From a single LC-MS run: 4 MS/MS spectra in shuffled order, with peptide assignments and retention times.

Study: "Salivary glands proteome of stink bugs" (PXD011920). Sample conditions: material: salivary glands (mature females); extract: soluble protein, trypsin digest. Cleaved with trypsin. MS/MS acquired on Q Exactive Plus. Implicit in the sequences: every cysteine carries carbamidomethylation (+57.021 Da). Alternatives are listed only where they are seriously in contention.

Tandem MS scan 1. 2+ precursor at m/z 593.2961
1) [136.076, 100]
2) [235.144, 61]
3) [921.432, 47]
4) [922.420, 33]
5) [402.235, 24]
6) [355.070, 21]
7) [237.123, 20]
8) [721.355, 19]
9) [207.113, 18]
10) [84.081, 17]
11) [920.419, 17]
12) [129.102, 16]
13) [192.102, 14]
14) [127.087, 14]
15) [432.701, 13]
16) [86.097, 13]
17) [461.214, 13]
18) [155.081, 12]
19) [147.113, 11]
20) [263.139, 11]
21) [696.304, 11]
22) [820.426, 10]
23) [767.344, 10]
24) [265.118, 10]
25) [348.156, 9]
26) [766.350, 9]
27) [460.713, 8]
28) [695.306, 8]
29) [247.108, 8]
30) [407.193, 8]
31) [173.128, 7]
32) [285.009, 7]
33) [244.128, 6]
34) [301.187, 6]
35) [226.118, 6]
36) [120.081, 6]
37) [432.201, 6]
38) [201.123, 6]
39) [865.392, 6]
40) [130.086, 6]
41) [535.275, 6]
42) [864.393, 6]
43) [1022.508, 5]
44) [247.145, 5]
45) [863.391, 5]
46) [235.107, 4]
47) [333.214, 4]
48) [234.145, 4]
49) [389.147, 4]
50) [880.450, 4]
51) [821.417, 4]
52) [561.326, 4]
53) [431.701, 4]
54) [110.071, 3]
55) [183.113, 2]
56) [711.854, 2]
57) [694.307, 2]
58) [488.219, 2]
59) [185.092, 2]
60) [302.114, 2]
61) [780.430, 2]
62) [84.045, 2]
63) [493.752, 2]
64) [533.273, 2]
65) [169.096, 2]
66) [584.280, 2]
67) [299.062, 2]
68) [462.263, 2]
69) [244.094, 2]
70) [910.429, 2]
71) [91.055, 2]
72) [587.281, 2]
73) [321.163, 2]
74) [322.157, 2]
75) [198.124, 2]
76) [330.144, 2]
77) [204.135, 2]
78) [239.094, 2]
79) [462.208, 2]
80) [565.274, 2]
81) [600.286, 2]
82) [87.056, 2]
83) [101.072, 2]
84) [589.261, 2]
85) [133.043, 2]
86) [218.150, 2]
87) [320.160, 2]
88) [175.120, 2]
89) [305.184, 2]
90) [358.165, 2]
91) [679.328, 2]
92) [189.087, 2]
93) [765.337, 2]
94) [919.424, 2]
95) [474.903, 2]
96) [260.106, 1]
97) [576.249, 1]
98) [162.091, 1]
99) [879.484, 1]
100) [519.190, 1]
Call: YTTVCVEVSK [0.99]
Matched peaks: immonium E-H2O 84.045; immonium K-NH3 84.081; y1-H2O 129.102; y1-NH3 130.086; immonium C(cam) 133.043; immonium Y 136.076; y1 147.113; y2 234.145; a2 237.123; b2-H2O 247.108; b2 265.118; y3 333.214; b3-H2O 348.156; int(CVE) 389.147; int(VCVE) 488.219; y5 561.326; y6 721.355; y7 820.426
Eluted at 21.8 min

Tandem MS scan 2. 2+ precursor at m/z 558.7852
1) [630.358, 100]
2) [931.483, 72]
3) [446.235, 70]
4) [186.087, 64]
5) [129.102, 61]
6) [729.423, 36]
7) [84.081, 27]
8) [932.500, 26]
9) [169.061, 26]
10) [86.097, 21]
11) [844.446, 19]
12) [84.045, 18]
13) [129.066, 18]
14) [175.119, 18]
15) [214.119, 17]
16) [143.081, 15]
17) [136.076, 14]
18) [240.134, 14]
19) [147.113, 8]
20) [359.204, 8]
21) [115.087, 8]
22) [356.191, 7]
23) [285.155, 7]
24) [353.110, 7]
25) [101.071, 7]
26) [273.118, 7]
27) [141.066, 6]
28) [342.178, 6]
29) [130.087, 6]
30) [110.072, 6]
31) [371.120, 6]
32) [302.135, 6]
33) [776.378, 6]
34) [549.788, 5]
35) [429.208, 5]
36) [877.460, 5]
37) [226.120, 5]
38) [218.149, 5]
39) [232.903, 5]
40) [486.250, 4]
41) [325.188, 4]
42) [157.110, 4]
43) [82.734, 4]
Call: GQSDVAISPSR [0.99]
Matched peaks: immonium Q-NH3 84.045; immonium L/I 86.097; immonium Q 101.071; y1-H2O 157.110; b2-NH3 169.061; y1 175.119; b2 186.087; b3 273.118; int(SDV) 302.135; y3-NH3 342.178; y3 359.204; b4-NH3 371.120; y4-NH3 429.208; y4 446.235; y6 630.358; y7 729.423; y8 844.446; y9 931.483
Eluted at 15.6 min

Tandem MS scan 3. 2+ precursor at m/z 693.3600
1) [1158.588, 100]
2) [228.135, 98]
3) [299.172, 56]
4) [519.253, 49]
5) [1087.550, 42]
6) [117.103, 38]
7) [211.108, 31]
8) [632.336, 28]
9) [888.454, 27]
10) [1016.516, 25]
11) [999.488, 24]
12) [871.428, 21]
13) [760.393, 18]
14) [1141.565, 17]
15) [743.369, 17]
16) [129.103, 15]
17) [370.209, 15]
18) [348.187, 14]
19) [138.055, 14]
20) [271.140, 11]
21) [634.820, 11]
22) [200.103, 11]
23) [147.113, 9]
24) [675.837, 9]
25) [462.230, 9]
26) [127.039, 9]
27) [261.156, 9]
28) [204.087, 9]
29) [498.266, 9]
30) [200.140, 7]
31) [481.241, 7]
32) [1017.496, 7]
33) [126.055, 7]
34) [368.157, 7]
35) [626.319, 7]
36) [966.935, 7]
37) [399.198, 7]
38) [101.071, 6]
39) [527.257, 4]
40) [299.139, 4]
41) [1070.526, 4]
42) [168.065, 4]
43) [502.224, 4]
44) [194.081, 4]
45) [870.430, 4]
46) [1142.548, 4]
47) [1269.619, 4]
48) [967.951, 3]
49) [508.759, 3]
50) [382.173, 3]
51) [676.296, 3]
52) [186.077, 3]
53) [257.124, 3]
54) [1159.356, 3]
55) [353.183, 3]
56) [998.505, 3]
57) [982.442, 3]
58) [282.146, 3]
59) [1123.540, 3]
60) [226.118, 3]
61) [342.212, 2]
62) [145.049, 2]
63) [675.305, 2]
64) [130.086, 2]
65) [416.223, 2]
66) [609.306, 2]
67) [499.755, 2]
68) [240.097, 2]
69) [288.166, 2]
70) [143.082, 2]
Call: VQAAQQQLGNSNK [0.99]
Matched peaks: immonium Q 101.071; y1-H2O 129.103; y1-NH3 130.086; int(AA) 143.082; y1 147.113; int(QA) 200.103; a2 200.140; b2-NH3 211.108; b2 228.135; int(QQ) 257.124; y2 261.156; int(QAA) 271.140; b3-NH3 282.146; b3 299.172; a4 342.212; y3 348.187; b4-NH3 353.183; b4 370.209; int(QAAQ) 399.198; y4 462.230; b5-NH3 481.241; b5 498.266; y9-H2O 2+ 499.755; y5-NH3 502.224; y9 2+ 508.759; y5 519.253; y6 632.336; y12-H2O 2+ 634.820; y7-NH3 743.369; y7 760.393; y8-NH3 871.428; y8 888.454; y9-H2O 998.505; y9-NH3 999.488; y9 1016.516; y10-NH3 1070.526; y10 1087.550; y11-NH3 1141.565; y11 1158.588; y12-NH3 1269.619
Eluted at 12.7 min

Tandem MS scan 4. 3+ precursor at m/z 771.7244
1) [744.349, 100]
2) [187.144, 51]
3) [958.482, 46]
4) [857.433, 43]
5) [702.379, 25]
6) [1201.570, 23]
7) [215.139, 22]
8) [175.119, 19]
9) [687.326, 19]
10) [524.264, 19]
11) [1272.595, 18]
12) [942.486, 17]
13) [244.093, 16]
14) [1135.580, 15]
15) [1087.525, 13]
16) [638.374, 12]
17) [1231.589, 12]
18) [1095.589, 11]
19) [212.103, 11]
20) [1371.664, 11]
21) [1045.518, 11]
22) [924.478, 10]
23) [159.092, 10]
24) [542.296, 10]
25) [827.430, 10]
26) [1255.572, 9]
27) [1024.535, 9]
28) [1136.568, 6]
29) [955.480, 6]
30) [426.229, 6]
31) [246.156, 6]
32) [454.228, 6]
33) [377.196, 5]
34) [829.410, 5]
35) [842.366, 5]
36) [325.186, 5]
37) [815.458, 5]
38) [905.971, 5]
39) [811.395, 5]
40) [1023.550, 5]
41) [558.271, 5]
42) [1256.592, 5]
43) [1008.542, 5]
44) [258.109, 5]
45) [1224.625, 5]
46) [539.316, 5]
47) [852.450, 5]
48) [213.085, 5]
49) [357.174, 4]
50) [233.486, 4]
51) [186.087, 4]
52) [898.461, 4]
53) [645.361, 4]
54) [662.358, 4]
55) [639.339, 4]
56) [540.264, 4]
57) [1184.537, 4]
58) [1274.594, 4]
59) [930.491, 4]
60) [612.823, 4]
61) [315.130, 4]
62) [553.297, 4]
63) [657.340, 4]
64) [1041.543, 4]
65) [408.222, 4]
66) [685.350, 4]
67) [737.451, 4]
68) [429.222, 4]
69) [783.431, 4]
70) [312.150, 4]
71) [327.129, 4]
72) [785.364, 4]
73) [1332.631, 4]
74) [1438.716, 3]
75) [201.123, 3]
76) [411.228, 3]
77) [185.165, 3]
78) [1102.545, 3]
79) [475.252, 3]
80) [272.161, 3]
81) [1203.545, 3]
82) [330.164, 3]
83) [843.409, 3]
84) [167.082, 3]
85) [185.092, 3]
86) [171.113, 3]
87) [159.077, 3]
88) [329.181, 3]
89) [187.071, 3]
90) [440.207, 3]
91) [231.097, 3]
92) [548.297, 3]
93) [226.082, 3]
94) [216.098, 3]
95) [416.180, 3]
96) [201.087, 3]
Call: TIGEAVNSGLVANETLGYFMAR [0.99]
Matched peaks: int(GE-CO) 159.077; int(IG) 171.113; y1 175.119; int(AN) 186.087; int(GE) 187.071; a2 187.144; int(EA) 201.087; b2 215.139; int(NE-CO) 216.098; int(NE-H2O) 226.082; int(NE) 244.093; y2 246.156; int(GEA) 258.109; b3 272.161; int(ANE) 315.130; int(GEAV) 357.174; y3 377.196; int(ANET) 416.180; y7 2+ 429.222; b5-H2O 454.228; y4 524.264; b6-H2O 553.297; b7 685.350; y5 687.326; y6 744.349; b9-H2O 811.395; b9 829.410; y7 857.433; b10-H2O 924.478; b10 942.486; y8 958.482; b11-H2O 1023.550; b11-NH3 1024.535; y9 1087.525; y10-NH3 1184.537; y10 1201.570; y11-NH3 1255.572; y11 1272.595; y12 1371.664; b15-H2O 1438.716
Probably co-isolated: ETVVEVPNITWDDIGGLDNVK (3+), giving b2 231.097; b3 330.164; y4 475.252; y6 645.361; y7 702.379; y8 815.458; y9 930.491; y10 1045.518; y11 1231.589
Eluted at 53.5 min